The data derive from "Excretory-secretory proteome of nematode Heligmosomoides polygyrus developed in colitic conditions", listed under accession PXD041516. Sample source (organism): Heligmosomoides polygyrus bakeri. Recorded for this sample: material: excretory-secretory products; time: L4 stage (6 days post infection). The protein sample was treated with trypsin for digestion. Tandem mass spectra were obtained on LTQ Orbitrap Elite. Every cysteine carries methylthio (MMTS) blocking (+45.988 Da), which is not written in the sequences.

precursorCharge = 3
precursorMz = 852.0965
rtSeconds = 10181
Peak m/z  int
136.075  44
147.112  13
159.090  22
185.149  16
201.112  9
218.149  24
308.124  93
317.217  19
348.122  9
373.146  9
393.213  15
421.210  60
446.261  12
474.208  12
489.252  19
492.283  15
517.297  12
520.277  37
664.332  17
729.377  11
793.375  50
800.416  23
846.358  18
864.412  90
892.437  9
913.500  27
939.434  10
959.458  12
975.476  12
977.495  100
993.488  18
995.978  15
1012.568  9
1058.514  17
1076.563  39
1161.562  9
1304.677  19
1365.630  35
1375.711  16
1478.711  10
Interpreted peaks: y1 +K (147.112) | y2 +A (218.149) | y3 +V (317.217) | y4 +E (446.261) | y5 +A (517.297) | y6 +M[Oxidation] (664.332) | y7 +E (793.375) | y8 +A (864.412) | y9 +L (977.495) | y9^2+ (489.252) | y10 +V (1076.563) | y12 +DL (1304.677) | y13 +A (1375.711) | b3 +SGY (308.124) | b4 +L (421.210) | b5 +V (520.277) | b9 (892.437) | b10 +T (993.488) | b13 +WAD (1365.630) | b14 +L (1478.711) | y7-CH4SO (729.377) | y8-CH4SO (800.416) | y9-CH4SO (913.500) | y10-CH4SO (1012.568) | b10-H2O (975.476) | b11-H2O (1161.562) | a4 (393.213) | a5 (492.283) | internal AEM[Oxidation] (348.122) | Y immonium (136.075) | W immonium (159.090)
Ranked matches:
#1 SGYLVGDSLTWADLVLAEM[Oxidation]AEVAK [0.99]
Modifications: oxidation on M19
Chemical formula: C114H180N26O38S
Theoretical neutral mass: 2553.2673 Da
Precursor mass error: +0.2 ppm
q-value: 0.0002
Order not shown by the fragments: S1-Y3, G6-L9